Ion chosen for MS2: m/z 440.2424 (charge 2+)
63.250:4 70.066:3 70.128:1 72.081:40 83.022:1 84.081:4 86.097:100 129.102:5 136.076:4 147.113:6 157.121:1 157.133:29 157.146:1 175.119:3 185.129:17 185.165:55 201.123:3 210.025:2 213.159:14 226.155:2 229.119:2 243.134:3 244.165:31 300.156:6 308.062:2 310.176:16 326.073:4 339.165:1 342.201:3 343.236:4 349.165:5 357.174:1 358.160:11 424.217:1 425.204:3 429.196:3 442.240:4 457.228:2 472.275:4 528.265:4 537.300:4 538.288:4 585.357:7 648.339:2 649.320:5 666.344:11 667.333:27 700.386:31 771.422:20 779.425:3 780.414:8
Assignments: 147.11: y1 +K, 310.18: y2 +Y, 425.20: y3 +N[Deamidated], 538.29: y4 +L, 667.33: y5 +E, 780.41: y6 +I, 213.16: b2 +VI, 342.20: b3 +E, 129.10: y1-H2O, 649.32: y5-H2O, 185.17: a2, 201.12: int. LN[Deamidated]-CO, 229.12: int. LN[Deamidated], 243.13: int. IE, 358.16: int. ELN[Deamidated], 72.08: immonium V, 84.08: immonium K-NH3, 86.10: immonium L/I, 136.08: immonium Y
Proposed peptide: VIELN[Deamidated]YK - 0.98
Modifications: deamidation on N5 | Chemical formula: C41H66N8O13 | Calculated mass: 878.4749 Da | Share of listed intensity explained: 59% | Bonds covered: 6 of 6 | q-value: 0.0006 | Measured neutral mass: 878.470 Da | Order taken from the database: none

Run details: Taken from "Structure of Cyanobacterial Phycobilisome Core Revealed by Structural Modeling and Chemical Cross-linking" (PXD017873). Sample from Synechocystis sp. PCC 6803 substr. GT-S. Conditions of this sample: treatment: BS3 chemical cross-linking. Proteolysis: trypsin. Instrument | Q Exactive HF.